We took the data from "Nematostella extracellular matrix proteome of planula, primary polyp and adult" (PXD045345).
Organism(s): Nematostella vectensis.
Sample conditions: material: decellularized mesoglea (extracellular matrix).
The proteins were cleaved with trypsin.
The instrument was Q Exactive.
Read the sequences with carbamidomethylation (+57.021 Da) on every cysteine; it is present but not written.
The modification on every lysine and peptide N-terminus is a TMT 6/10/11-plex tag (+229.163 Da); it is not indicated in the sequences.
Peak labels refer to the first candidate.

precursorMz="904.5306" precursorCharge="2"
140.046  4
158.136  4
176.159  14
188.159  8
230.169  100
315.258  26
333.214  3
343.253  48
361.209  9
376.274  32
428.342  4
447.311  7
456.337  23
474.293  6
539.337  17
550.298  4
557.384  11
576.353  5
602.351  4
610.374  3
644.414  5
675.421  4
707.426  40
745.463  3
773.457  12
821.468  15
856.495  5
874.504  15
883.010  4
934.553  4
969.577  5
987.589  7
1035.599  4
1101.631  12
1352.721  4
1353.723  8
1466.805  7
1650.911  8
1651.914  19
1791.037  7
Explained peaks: 230.169 [tag ion] | 315.258 [a1] | 343.253 [b1] | 376.274 [y1] | 428.342 [a2] | 456.337 [b2] | 539.337 [y2] | 557.384 [b3] | 610.374 [y3] | 644.414 [b4] | 707.426 [y4] | 745.463 [a5] | 773.457 [b5] | 821.468 [y5] | 856.495 [b6-H2O] | 874.504 [b6] | 934.553 [y6] | 969.577 [b7-H2O] | 987.589 [b7] | 1035.599 [y7] | 1101.631 [b8] | 1352.721 [y10]
Peptide call: IITSETINPAYK
How sure: 0.99
Chemical formula: C77[13C]8H140N16[15N]2O24
Calculated monoisotopic mass: 1807.0497 Da
Matched intensity: 76%
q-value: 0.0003
Species: Nematostella vectensis